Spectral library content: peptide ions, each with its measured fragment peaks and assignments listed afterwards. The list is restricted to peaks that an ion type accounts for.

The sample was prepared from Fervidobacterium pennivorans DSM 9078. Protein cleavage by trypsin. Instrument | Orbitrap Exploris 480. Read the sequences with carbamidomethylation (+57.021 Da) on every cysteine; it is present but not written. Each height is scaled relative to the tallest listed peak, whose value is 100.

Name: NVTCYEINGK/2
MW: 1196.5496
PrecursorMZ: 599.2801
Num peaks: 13
129.102 73 y1-18
130.086 12 y1-17
136.075 9 immonium Y
147.112 24 y1
186.123 100 a2
214.118 22 b2
318.176 22 y3
431.260 12 y4
554.187 11 int. TCYE
560.303 9 y5
723.365 19 y6
883.393 15 y7
984.441 40 y8
Confidence in the match: high

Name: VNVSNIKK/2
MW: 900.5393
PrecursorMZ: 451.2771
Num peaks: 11
129.102 100 y1-18
130.086 16 y1-17
147.113 30 y1
186.124 21 a2
197.092 19 b2-17
214.118 54 b2
275.207 22 y2
301.152 8 int. NVS
589.366 37 y5
688.435 42 y6
785.451 17 y7-17
Confidence in the match: high

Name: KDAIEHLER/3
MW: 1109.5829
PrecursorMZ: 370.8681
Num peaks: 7
158.092 9 y1-17
175.119 100 y1
270.145 7 b5-18^2
277.657 6 y4^2
417.246 7 y3
554.306 7 y4
683.348 12 y5
Confidence in the match: high

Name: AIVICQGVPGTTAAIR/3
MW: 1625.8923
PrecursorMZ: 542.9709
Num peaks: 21
133.043 5 immonium C(cam)
155.081 9 int. PG
157.133 37 a2
175.119 16 y1
185.128 28 b2
284.196 15 b3
289.096 9 int. CQ
346.118 13 int. CQG
359.240 4 y3
384.721 15 y8-18^2
393.726 26 y8^2
430.277 7 y4
445.183 6 int. CQGV
459.200 4 int. ICQG
531.330 10 y5
632.374 8 y6
671.383 5 y7-18
689.394 26 y7
742.391 11 b7
768.437 11 y8-18
786.446 100 y8
Confidence in the match: high